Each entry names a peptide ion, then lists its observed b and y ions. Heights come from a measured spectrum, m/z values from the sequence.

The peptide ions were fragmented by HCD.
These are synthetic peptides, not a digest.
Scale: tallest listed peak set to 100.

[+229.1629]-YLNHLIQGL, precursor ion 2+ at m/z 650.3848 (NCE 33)
132.102	4	y1
189.123	1	y2
317.182	10	y3
379.213	100	b4 2+
393.234	1	b1
430.266	3	y4
435.755	65	b5 2+
492.297	22	b6 2+
506.318	2	b2
556.327	15	b7 2+
584.837	6	b8 2+
620.361	14	b3
757.419	16	b4
870.503	9	b5
983.588	6	b6

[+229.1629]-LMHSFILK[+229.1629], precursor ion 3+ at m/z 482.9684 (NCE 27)
245.184	1	y2 2+
301.726	2	y3 2+
306.180	27	b3 2+
343.254	2	b1
349.696	64	b4 2+
376.276	43	y1
423.231	55	b5 2+
474.295	16	b2
479.773	37	b6 2+
487.305	1	y6 2+
489.360	100	y2
536.315	6	b7 2+
602.444	43	y3
611.354	16	b3
698.386	8	b4
749.512	17	y4
836.544	7	y5
845.454	4	b5

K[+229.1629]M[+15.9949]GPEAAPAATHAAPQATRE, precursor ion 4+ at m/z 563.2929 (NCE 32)
148.060	11	y1
253.154	7	b2 2+
351.182	6	y6 2+
394.712	5	b5 2+
430.231	10	b6 2+
440.893	8	y13 3+
465.749	13	b7 2+
476.246	5	y4
490.749	8	y9 2+
505.301	30	b2
541.273	10	y10 2+
562.322	27	b3
563.617	29	y17 3+
576.791	8	y11 2+
604.305	4	y5
612.310	8	y12 2+
660.836	100	y13 2+
696.355	34	y14 2+
701.358	45	y6
731.873	18	y15 2+
772.395	30	y7
796.395	11	y16 2+
843.432	26	y8
844.921	5	y17 2+
873.432	5	y18 2+
980.491	11	y9
1081.538	6	y10
1320.666	7	y13

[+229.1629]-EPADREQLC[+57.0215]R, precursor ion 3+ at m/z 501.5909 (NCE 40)
175.119	90	y1
335.150	22	y2
359.213	100	b1
399.719	10	b5 2+
431.222	74	y6 2+
448.234	23	y3
456.266	19	b2
464.240	14	b6 2+
488.735	4	y7 2+
527.303	31	b3
528.270	48	b7 2+
572.780	83	y9 2+
576.292	32	y4
584.812	16	b8 2+
642.330	43	b4
664.827	14	b9 2+
705.335	30	y5

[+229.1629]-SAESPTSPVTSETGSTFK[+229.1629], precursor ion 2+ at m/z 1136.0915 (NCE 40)
317.202	44	b1
376.276	48	y1
388.239	40	b2
517.282	100	b3
523.344	32	y2
604.314	69	b4
624.392	17	y3
701.367	4	b5
711.424	11	y4
768.445	19	y5
802.414	24	b6
869.493	22	y6
889.446	29	b7
998.536	7	y7
1085.568	23	y8
1186.615	21	y9
1382.736	14	y11
1402.690	3	b12
1469.769	2	y12
1667.869	4	y14

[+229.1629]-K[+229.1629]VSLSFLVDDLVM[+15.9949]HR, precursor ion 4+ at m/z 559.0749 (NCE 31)
156.593	1	y2 2+
175.119	7	y1
230.110	2	y3 2+
279.644	7	y4 2+
294.218	1	b1 2+
312.178	8	y2
336.187	10	y5 2+
343.752	1	b2 2+
387.268	2	b3 2+
393.700	10	y6 2+
443.810	6	b4 2+
451.213	10	y7 2+
459.213	18	y3
487.326	37	b5 2+
500.748	6	y8 2+
557.290	1	y9 2+
558.282	21	y4
560.860	100	b6 2+
617.402	72	b7 2+
666.936	8	b8 2+
671.366	4	y5
724.450	8	b9 2+
781.963	27	b10 2+
786.393	5	y6
838.505	3	b11 2+
901.420	12	y7
1000.488	3	y8

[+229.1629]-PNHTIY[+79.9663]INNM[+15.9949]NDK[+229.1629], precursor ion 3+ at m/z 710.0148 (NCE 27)
340.190	14	b4 2+
376.276	32	y1
376.694	6	y4 2+
396.732	19	b5 2+
433.716	24	y5 2+
490.737	10	y6 2+
491.303	20	y2
518.247	100	b6 2+
547.279	8	y7 2+
574.789	35	b7 2+
578.325	9	b3
605.346	44	y3
631.810	39	b8 2+
688.832	45	b9 2+
752.381	14	y4
762.349	30	b10 2+
792.457	13	b5
866.424	17	y5
876.884	7	b12 2+
980.467	25	y6
1035.486	12	b6
1148.570	12	b7
1262.613	14	b8

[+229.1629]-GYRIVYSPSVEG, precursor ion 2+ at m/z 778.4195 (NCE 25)
205.082	3	y2
304.150	4	y3
488.235	14	y5
491.290	4	b6 2+
534.806	7	b7 2+
575.267	4	y6
583.332	1	b8 2+
626.848	13	b9 2+
676.382	52	b10 2+
740.904	100	b11 2+
818.509	4	b5
981.572	7	b6
1068.604	9	b7
1252.689	5	b9
1351.757	5	b10

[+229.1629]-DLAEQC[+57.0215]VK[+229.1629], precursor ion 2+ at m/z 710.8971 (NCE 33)
345.197	100	b1
376.276	96	y1
458.281	57	b2
475.344	32	y2
529.318	66	b3
635.375	58	y3
658.361	69	b4
763.433	58	y4
786.419	47	b5
892.476	48	y5
946.450	51	b6
963.513	71	y6
1045.519	38	b7
1076.597	73	y7